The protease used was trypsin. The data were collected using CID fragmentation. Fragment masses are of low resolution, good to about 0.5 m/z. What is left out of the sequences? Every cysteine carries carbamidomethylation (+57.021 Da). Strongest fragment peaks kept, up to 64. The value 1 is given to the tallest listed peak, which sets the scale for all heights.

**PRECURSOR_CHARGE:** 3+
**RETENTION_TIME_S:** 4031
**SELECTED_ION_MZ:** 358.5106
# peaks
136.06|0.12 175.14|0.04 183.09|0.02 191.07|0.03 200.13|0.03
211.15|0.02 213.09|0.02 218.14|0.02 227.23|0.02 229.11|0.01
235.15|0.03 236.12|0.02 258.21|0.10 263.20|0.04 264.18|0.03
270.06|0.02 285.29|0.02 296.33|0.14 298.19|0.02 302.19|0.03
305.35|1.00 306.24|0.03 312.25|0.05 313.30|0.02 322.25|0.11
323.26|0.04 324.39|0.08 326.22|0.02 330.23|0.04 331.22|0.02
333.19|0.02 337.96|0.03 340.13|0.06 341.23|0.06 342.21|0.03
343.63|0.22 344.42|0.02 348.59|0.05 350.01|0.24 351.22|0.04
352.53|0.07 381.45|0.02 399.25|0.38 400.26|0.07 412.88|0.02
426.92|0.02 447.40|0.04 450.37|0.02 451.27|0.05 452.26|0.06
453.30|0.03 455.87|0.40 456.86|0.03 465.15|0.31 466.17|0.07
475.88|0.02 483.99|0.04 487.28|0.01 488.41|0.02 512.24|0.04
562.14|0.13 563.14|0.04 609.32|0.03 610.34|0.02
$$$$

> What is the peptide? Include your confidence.
YWDPLSHR (confidence 0.99)

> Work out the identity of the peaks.
136.06: Imm-Y; 175.14: y1; 296.33: y5-H2O++; 305.35: y5++; 312.25: y2; 322.25: a2; 350.01: b2; 399.25: y3; 400.26: y3 13C; 455.87: y7++; 465.15: b3; 466.17: b3 13C; 512.24: y4; 562.14: b4; 563.14: b4 13C; 609.32: y5; 610.34: y5 13C